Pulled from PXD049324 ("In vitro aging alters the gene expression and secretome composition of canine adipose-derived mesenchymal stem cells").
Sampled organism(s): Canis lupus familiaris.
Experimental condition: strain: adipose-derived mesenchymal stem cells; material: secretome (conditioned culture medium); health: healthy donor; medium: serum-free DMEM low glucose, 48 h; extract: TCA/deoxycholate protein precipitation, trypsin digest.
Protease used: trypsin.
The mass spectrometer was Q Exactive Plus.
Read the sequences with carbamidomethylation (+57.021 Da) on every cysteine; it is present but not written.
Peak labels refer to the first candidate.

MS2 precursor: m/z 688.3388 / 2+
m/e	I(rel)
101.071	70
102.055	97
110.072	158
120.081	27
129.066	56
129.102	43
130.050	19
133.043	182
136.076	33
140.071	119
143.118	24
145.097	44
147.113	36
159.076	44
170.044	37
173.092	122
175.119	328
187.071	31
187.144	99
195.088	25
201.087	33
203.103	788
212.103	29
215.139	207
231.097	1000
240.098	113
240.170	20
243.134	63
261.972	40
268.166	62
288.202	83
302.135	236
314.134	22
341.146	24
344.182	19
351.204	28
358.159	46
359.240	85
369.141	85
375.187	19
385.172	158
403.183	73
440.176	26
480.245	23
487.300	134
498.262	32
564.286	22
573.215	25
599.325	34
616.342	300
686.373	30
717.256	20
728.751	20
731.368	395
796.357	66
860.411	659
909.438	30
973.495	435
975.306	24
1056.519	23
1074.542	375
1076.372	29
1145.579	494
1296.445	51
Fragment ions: 231.097 [b2], 203.103 [a2], 860.411 [y7], 1145.579 [y10], 973.495 [y8], 731.368 [y6], 1074.542 [y9], 175.119 [y1], 616.342 [y5], 302.135 [b3], 215.139 [int. TL], 385.172 [b4-H2O], 487.300 [y4], 173.092 [int. AT], 187.144 [int. TL-CO], 102.055 [imm E], 359.240 [y3], 288.202 [y2], 403.183 [b4], 101.071 [imm Q], 243.134 [int. LE], 358.159 [int. LED], 145.097 [int. AT-CO], 201.087 [int. EA], 564.286 [y10-H2O++], 375.187 [a4], 344.182 [int. TLE]
Possible sequences:
1. TEATLEDEQALR: high
PTMs: none | Formula: C56H94N16O24 | Calculated mass: 1374.6627 Da | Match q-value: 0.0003 | Protein's organism: Canis lupus | Order not shown by the fragments: T1-E2